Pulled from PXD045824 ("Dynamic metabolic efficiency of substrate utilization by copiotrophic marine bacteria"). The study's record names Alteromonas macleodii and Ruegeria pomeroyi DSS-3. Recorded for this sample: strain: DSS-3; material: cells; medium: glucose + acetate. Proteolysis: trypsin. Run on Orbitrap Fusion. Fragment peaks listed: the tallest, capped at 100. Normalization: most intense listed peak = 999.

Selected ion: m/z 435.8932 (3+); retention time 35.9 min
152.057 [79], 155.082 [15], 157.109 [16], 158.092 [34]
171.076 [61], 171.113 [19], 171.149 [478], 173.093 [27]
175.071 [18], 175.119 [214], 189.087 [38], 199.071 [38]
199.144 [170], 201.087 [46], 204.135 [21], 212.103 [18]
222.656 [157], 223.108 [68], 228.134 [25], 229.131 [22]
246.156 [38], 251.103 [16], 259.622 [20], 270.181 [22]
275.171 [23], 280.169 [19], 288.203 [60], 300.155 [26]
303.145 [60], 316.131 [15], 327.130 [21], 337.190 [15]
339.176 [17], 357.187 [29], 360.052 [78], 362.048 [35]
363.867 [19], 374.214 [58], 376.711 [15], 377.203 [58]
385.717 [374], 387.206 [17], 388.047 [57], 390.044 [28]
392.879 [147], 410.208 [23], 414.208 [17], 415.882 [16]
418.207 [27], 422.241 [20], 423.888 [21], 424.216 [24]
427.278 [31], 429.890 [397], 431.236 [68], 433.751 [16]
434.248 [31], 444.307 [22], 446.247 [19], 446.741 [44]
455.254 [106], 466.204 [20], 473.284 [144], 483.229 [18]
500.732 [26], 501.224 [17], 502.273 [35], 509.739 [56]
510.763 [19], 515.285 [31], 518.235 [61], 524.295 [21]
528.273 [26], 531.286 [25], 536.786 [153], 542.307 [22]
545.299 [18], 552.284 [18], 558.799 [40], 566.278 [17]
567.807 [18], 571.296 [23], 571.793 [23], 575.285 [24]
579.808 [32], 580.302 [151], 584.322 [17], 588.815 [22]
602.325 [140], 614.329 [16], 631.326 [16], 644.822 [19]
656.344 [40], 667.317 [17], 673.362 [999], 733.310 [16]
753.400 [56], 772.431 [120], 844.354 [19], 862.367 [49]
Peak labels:
* 175.119 = y1
* 288.203 = y2
* 444.307 = y3
* 222.656 = y3 2+
* 280.169 = y4 2+
* 337.190 = y5 2+
* 385.717 = y6 2+
* 545.299 = y8 2+
* 363.867 = y8 3+
* 588.815 = y9 2+
* 392.879 = y9 3+
* 862.367 = b7
* 509.739 = b8 2+
* 566.278 = b9 2+
* 157.109 = y1-H2O
* 158.092 = y1-NH3
* 427.278 = y3-NH3
* 542.307 = y4-NH3
* 656.344 = y5-NH3
* 753.400 = y6-NH3
* 376.711 = y6-H2O 2+
* 377.203 = y6-NH3 2+
* 455.254 = y7-NH3 2+
* 536.786 = y8-NH3 2+
* 579.808 = y9-H2O 2+
* 580.302 = y9-NH3 2+
* 199.071 = b2-H2O
* 518.235 = b4-H2O
* 259.622 = b4-H2O 2+
* 844.354 = b7-H2O
* 500.732 = b8-H2O 2+
* 501.224 = b8-NH3 2+
* 189.087 = a2
* 429.890 = precursor-H2O 3+
* 212.103 = internal PN
* 223.108 = internal SY-CO
* 251.103 = internal SY
* 327.130 = internal PND
* 483.229 = internal RPND
Interpretation: ESYRPNDRIR
Assignment confidence: 0.99
Lower-ranked matches: none close
Chemical formula: C54H88N20O18
Theoretical neutral mass: 1304.6585 Da
Precursor error: -0.6 ppm
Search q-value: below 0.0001
Species: Ruegeria pomeroyi
Order not fixed by the main ion series: Y3-R4
Likely interfering peptide: VVAEVQAR, charge 2, m/z 436.25; its peaks: b2 199.144, y2 246.156, b3 270.181, y3 374.214, y4 473.284, y5 602.325, y6 673.362, y7 772.431